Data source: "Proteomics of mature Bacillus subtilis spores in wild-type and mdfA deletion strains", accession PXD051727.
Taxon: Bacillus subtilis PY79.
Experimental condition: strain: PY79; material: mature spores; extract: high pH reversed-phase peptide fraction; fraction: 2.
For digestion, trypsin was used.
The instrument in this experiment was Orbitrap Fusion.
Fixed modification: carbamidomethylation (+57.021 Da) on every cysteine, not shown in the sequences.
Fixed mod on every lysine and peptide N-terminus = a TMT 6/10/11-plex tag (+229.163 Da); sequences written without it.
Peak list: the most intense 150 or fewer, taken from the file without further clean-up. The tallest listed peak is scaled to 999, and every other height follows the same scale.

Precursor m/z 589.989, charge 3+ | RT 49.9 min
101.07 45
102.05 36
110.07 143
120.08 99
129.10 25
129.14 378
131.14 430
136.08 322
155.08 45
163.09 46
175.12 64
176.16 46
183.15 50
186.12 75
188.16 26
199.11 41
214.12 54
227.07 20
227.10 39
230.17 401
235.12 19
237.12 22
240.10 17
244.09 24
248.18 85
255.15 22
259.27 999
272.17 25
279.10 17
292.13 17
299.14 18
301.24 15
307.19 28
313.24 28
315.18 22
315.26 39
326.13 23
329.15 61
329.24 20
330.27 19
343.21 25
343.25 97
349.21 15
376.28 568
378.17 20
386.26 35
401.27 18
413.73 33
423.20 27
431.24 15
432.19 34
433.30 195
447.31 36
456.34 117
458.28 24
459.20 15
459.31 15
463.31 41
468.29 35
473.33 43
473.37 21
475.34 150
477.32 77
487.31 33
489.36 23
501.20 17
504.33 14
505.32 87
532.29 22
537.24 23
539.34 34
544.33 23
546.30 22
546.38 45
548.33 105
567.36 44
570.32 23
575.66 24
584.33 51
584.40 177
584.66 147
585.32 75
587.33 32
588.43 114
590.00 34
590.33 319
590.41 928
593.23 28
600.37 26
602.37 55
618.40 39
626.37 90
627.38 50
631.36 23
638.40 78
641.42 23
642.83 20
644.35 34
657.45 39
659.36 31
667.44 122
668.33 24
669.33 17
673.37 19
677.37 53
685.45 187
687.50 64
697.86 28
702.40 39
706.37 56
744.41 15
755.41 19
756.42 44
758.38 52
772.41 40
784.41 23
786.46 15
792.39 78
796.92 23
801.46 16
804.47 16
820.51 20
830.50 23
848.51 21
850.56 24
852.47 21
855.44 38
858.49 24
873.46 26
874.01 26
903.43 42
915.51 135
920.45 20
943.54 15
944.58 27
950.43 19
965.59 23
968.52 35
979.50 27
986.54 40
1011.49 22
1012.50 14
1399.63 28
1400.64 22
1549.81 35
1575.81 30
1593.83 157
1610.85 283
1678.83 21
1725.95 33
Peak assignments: y1 at 376.28; y2 at 433.30; y3 at 548.33; y4 at 677.37; y5 at 792.39; y6 at 920.45; b1 at 343.25; b2 at 456.34; b3 at 584.40; b4 at 685.45; b5 at 848.51; y4-H2O at 659.36; y6-NH3 at 903.43; b4-H2O at 667.44; b5-H2O at 830.50; a1 at 315.26; a4 at 657.45; a5 at 820.51; imm. Q at 101.07; imm. E at 102.05; imm. Y at 136.08; tag ion at 230.17; reporter ion at 129.14; reporter ion at 131.14
Ranked matches:
1. IIQTYQDEN[Deamidated]GK (99%)
Mods: deamidation on N9 | Molecular formula: C72[13C]8H128N16[15N]2O26 | Theoretical neutral mass: 1766.9456 Da | Matched intensity: 33% | Backbone bonds with an ion: 10 of 10 | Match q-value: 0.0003 | Protein match: Glutamine--fructose-6-phosphate aminotransferase [isomerizing] (glmS, P0CI73) | Location: 266-276 | Taxon: Bacillus subtilis | Precursor neutral mass: 1766.945 Da | Stretches of unproven order: none